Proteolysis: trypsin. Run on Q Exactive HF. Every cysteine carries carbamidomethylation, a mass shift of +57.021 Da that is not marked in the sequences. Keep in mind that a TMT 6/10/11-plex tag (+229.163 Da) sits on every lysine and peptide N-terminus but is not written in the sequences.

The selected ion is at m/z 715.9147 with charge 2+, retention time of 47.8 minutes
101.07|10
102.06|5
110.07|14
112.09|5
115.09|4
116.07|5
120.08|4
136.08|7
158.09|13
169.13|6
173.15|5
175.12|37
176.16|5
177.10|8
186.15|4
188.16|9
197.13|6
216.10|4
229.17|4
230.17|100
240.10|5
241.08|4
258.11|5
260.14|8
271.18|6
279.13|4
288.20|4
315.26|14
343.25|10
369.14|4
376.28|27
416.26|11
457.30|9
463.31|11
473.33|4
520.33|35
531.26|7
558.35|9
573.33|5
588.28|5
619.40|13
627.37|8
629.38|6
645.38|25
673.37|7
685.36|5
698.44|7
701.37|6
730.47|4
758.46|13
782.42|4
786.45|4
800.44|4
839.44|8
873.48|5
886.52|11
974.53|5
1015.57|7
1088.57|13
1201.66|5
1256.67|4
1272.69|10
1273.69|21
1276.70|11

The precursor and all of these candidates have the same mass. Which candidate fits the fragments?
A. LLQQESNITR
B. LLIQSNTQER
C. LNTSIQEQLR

C (LNTSIQEQLR). Looking at matched b and y ions, we get 3 for A, 3 for B and 15 for C.

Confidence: firm, 99%
Assignments:
  101.07 Q immonium
  102.06 E immonium
  112.09 R-NH3 immonium
  158.09 y_1-NH3
  175.12 y_1
  230.17 tag ion
  271.18 y_2-NH3
  288.20 y_2
  315.26 a_1
  343.25 b_1
  416.26 y_3
  457.30 b_2
  558.35 b_3
  627.37 b_4-H2O
  645.38 b_4
  673.37 y_5
  730.47 a_5
  758.46 b_5
  786.45 y_6
  873.48 y_7
  886.52 b_6
  974.53 y_8
  1015.57 b_7
  1088.57 y_9